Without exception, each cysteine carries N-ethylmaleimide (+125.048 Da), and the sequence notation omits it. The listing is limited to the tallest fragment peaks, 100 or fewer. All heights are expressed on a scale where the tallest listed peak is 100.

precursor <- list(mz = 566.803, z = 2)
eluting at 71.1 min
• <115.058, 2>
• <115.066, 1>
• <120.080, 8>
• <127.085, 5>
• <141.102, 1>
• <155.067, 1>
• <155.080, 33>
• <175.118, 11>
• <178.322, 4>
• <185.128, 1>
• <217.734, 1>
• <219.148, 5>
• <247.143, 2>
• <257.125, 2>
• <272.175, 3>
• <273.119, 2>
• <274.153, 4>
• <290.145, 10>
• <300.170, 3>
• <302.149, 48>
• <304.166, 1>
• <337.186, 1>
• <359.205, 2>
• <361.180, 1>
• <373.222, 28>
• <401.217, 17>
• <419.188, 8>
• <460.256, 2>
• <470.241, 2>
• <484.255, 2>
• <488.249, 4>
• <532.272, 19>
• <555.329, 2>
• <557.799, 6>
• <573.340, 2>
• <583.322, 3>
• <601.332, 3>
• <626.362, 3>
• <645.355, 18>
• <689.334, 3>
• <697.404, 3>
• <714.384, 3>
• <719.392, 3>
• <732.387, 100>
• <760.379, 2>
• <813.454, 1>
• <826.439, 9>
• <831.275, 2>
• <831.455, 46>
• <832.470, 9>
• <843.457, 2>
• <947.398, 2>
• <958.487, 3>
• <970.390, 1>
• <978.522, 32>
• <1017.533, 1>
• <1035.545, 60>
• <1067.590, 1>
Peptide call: PGFVSLLEDR (99%)
Elemental formula: C51H81N13O16 | Monoisotopic mass: 1131.5924 Da | Matched intensity: 87% | Backbone bonds with an ion: 9 of 9 | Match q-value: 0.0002 | Observed mass: 1131.591 Da | Residues the ladder does not order: none
Assignments: 175.118 -> y1 | 290.145 -> y2 | 419.188 -> y3 | 532.272 -> y4 | 645.355 -> y5 | 732.387 -> y6 | 831.455 -> y7 | 978.522 -> y8 | 1035.545 -> y9 | 155.080 -> b2 | 302.149 -> b3 | 401.217 -> b4 | 488.249 -> b5 | 601.332 -> b6 | 843.457 -> b8 | 958.487 -> b9 | 273.119 -> y2-NH3 | 1017.533 -> y9-H2O | 470.241 -> b5-H2O | 583.322 -> b6-H2O | 127.085 -> a2 | 274.153 -> a3 | 373.222 -> a4 | 460.256 -> a5 | 573.340 -> a6 | 557.799 -> p-H2O++ | 219.148 -> FV-CO internal | 247.143 -> FV internal | 304.166 -> GFV internal | 120.080 -> imm. F

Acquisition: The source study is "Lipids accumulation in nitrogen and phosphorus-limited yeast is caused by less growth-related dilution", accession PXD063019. The study covers Yarrowia lipolytica and Rhodotorula toruloides. Sample conditions: strain: IFO0880; material: cells; method: label-free data-dependent acquisition, Orbitrap Fusion Lumos. Protein digestion was performed with trypsin. The technique used to fragment the peptides was HCD.